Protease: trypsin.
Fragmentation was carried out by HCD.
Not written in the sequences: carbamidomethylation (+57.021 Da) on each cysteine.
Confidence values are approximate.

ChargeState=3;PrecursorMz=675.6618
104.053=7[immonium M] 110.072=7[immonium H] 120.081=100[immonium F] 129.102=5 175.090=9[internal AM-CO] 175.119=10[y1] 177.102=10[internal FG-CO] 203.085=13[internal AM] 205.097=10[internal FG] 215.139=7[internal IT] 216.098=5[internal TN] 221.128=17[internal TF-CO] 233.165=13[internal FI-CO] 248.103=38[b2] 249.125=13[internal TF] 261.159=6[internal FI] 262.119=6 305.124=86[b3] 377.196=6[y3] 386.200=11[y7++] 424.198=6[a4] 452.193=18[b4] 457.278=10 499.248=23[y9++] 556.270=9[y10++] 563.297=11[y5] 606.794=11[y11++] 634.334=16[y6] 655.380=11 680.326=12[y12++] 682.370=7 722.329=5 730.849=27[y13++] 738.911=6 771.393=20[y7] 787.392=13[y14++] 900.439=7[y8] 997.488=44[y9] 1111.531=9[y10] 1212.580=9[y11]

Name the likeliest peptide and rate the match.
(+43.01)-GFGFITFTNPEHASVAMR [near certain]

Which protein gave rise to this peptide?
RNA-binding protein 3 (RBM3, P98179), residues 48 to 65.

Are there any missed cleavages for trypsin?
The peptide contains none.

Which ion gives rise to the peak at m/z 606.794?
That peak, m/z 606.794, is y11++: the last 11 residues (TNPEHASVAMR), charge 2+.

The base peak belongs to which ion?
The ion immonium F accounts for m/z 120.081: the immonium ion of phenylalanine.